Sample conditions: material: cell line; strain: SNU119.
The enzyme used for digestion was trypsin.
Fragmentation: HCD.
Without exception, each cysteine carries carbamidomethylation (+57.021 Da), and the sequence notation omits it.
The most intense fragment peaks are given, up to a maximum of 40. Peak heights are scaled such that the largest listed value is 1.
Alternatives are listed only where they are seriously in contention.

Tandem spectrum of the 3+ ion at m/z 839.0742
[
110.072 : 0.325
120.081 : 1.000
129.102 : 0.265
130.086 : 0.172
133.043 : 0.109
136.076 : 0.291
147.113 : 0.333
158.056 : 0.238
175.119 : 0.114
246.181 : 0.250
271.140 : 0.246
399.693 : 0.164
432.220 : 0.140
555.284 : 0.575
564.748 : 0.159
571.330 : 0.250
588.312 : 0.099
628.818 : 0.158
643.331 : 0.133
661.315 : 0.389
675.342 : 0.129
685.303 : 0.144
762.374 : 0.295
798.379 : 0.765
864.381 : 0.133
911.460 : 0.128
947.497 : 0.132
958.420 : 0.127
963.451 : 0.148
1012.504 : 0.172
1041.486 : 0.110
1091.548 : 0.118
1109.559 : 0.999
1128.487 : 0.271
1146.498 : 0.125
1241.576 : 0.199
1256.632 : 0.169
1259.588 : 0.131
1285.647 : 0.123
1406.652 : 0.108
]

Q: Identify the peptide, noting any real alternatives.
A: [Carbamyl]-NLYHNLCTSLFPTIHGNDEVK
Match confidence: 0.99
Runners-up: -

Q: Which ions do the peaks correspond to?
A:
y1 147.113
y2 246.181
y6 661.315
y8 911.460
y9 1012.504
y10 1109.559
y10++ 555.284
y11 1256.632
y11++ 628.818
b1 158.056
b2 271.140
b5 685.303
b7 958.420
b9 1146.498
b10 1259.588
b11 1406.652
y1-H2O 129.102
y1-NH3 130.086
y10-H2O 1091.548
b9-H2O 1128.487
b9-H2O++ 564.748
b10-H2O 1241.576
imm H 110.072
imm F 120.081
imm C(cam) 133.043
imm Y 136.076

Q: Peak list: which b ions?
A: b1, b2, b5, b7, b9, b10 and b11.

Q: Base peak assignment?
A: m/z: 120.081 | Ion: imm F | Description: the immonium ion of phenylalanine

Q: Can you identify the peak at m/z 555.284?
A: It is y10++ at m/z 555.284: the last 10 residues (PTIHGNDEVK), charge 2+.

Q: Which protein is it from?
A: DNA replication licensing factor MCM6 (MCM6, Q14566), residues 345 to 365.